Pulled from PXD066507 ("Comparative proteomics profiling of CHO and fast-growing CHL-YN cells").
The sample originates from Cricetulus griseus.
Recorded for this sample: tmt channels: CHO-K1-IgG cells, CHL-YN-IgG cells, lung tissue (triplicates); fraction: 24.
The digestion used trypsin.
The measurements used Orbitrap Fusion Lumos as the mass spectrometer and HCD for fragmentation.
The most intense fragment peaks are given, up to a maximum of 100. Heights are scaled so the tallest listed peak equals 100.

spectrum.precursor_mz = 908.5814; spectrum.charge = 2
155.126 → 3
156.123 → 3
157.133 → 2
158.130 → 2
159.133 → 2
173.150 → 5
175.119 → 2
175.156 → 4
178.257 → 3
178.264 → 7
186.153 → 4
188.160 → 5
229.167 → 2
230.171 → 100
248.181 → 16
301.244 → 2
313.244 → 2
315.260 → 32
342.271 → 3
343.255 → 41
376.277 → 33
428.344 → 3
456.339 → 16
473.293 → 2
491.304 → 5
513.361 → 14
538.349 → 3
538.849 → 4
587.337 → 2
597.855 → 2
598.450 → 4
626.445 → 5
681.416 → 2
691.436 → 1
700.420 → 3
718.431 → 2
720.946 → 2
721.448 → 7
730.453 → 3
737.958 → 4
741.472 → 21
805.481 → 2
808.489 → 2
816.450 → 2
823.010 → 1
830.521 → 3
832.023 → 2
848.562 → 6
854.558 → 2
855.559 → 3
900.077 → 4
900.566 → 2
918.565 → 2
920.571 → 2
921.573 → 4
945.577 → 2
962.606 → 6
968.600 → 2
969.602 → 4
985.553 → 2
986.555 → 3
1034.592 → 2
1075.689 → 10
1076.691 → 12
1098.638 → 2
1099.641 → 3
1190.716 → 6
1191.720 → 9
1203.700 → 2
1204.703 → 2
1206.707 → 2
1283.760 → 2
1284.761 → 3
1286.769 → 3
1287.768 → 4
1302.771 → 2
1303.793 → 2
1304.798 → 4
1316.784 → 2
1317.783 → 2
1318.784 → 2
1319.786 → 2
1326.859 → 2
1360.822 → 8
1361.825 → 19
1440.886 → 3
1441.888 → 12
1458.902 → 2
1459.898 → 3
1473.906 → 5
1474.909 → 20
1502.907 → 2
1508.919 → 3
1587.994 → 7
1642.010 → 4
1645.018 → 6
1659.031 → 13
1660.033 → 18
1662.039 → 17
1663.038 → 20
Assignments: 376.28 [y1], 491.30 [y2], 848.56 [y3], 962.61 [y4], 1075.69 [y5], 538.35 [y5 2+], 1190.72 [y6], 1303.79 [y7], 1360.82 [y8], 1473.91 [y9], 343.26 [b1], 456.34 [b2], 513.36 [b3], 626.45 [b4], 741.47 [b5], 854.56 [b6], 968.60 [b7], 1440.89 [b9], 720.95 [b9 2+], 473.29 [y2-H2O], 945.58 [y4-NH3], 1286.77 [y7-NH3], 315.26 [a1], 428.34 [a2], 598.45 [a4], 587.34 [internal-NK(tmt)D], 700.42 [internal-DINK(tmt)], 230.17 [intact tag], 1076.69 [y5 isotope], 1287.77 [y7-NH3 isotope]
Suggested sequence: (tmt)-IIGIDINK(tmt)DK(tmt) - almost certain, 99%
Precursor error: +2.4 ppm
Share of listed intensity explained: 53%